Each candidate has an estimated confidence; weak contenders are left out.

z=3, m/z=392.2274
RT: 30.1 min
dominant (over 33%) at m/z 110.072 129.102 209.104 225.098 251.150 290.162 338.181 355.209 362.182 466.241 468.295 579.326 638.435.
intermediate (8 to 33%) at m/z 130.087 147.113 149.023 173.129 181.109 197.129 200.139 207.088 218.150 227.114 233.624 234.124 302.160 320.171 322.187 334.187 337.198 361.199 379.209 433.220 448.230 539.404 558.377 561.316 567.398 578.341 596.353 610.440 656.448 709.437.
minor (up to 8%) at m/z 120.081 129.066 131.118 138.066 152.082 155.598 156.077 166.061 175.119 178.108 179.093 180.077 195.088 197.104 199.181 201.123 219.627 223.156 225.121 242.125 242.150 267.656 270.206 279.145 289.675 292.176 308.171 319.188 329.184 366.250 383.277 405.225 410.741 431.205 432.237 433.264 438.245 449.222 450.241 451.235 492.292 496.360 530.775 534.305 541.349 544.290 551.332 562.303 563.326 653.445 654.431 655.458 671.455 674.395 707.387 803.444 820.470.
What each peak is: imm H = 110.072 | y(3) = 355.209 | b(4) = 466.241 | b(2) = 225.098 | b(5) = 579.326 | internal LH = 251.150 | b(3) = 338.181 | y(4) = 468.295 | internal HA = 209.104 | y(1)-18 = 129.102 | y(2) = 218.150 | y(3)-18 = 337.198 | y(1)-17 = 130.087 | y(1) = 147.113 | b(3)-18 = 320.171 | internal LHA = 322.187 | b(4)-18 = 448.230 | y(5) = 596.353 | b(5)-18 = 561.316 | y(6) = 709.437 | internal QLH = 379.209 | b(4)(2+) = 233.624 | y(2)-18 = 200.139 | b(2)-18 = 207.088 | internal HA-28 = 181.109 | b(7) = 820.470 | b(5)-17 = 562.303 | y(2)-17 = 201.123 | internal IQ = 242.150 | internal LH-28 = 223.156 | a(4) = 438.245 | b(6) = 707.387 | y(3)(2+) = 178.108 | b(7)-17 = 803.444 | a(2) = 197.104 | internal SIQ = 329.184 | a(5) = 551.332 | b(7)(2+) = 410.741 | internal LQLH = 492.292
Sequence: HSIQLQLHAK (high)
PTMs: none
Chemical formula: C52H87N17O14
Calculated mass: 1173.6618 Da
Precursor error: -1.2 ppm
Share of listed intensity explained: 64%
Source protein: Golgi-associated PDZ and coiled-coil motif-containing protein (GOPC, Q9HD26)
Precursor neutral mass: 1173.660 Da

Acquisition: The sample comes from Homo sapiens. Ions fragmented via HCD.